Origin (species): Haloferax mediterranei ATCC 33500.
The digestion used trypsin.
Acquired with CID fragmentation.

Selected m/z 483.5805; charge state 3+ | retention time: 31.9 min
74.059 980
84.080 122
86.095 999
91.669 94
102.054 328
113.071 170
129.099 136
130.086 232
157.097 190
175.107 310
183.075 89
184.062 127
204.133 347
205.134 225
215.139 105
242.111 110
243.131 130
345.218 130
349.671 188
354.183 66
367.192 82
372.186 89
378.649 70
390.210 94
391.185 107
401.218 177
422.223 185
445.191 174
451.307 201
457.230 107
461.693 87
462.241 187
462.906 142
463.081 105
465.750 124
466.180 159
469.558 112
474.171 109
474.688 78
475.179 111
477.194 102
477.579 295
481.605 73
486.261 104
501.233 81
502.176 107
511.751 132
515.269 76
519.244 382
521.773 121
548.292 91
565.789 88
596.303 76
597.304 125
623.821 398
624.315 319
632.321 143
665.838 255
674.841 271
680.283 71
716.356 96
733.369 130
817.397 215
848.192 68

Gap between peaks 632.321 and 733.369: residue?
Spacing 101.048 -> threonine (T), residue mass 101.048.

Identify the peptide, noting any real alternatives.
TTDRIETLEADGK
Certainty: 99%

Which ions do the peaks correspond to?
74.059 is y1^2, 84.080 is imm K-NH3, 86.095 is imm L/I, 102.054 is imm E, 130.086 is y1-NH3, 175.107 is a2, 204.133 is y2, 215.139 is internal-TL, 349.671 is b6-H2O^2, 367.192 is y7^2, 372.186 is y4-H2O, 457.230 is b8-NH3^2, 465.750 is b8^2, 477.579 is precursor-H2O^3, 501.233 is y5-H2O, 519.244 is y5, 565.789 is b10^2, 623.821 is y11^2, 632.321 is y6, 665.838 is y12-NH3^2, 716.356 is b6, 733.369 is y7, 817.397 is b7

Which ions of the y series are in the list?
y1, y2, y5, y6, y7 and y11.